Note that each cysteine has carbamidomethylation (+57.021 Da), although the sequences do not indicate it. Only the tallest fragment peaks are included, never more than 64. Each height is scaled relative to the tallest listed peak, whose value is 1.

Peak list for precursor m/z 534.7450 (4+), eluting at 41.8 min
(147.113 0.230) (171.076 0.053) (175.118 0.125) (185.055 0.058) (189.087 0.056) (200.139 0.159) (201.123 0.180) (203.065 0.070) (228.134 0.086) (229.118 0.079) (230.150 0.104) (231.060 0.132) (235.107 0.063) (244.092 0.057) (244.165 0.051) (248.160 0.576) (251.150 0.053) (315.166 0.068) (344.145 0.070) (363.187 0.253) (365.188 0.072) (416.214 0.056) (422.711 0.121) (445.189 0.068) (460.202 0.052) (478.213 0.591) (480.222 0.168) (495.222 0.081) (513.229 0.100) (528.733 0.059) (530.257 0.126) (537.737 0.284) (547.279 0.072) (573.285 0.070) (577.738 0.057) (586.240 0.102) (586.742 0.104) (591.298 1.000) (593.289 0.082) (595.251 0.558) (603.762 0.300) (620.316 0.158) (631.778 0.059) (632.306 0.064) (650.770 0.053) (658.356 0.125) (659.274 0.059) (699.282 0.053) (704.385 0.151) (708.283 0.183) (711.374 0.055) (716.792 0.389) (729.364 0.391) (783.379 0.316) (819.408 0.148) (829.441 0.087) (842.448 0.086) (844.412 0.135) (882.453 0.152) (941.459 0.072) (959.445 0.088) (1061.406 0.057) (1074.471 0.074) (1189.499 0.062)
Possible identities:
1. KGETNKADDDDQDIIDDTK (0.99)
Modifications: none
Calculated monoisotopic mass: 2134.9502 Da
Bonds covered: 15 of 18
Protein match: Thioredoxin-related transmembrane protein 1,Thioredoxin-related transmembrane protein 4 (MEDL_69172, A0A8S3VL69)
Neutral mass: 2134.951 Da
Peak assignments:
* 591.298 = y5
* 478.213 = y4
* 248.160 = y2
* 595.251 = b11^2
* 716.792 = b13^2
* 537.737 = b10^2
* 363.187 = y3
* 147.113 = y1
* 708.283 = b13-17^2
* 201.123 = int DI-28
* 480.222 = b9^2
* 200.139 = int KA
* 704.385 = y6
* 819.408 = y7
* 844.412 = b8
* 231.060 = int DD
* 530.257 = b5
* 658.356 = b6
* 422.711 = b8^2
* 586.742 = b11-17^2
* 230.150 = y2-18
* 586.240 = b11-18^2
* 513.229 = b5-17
* 959.445 = b9
* 229.118 = int DI
* 1074.471 = b10
* 573.285 = y5-18
* 344.145 = int IDD
* 203.065 = int DD-28
* 445.189 = int IDDT
* 315.166 = b3
* 1189.499 = b11
* 659.274 = b12^2
* 528.733 = b10-18^2
* 244.092 = int DQ
* 416.214 = b4
* 711.374 = b7-18
* 650.770 = b12-17^2
* 460.202 = y4-18

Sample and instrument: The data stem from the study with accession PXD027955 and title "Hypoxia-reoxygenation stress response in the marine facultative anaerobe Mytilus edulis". Organism(s): Mytilus edulis. Experimental condition: material: digestive gland mitochondria; extract: phosphoprotein enrichment; treatment: hypoxia-reoxygenation (10 min anoxia, 15 min reoxygenation). Proteins were cut into peptides with trypsin. Acquisition instrument: Q Exactive.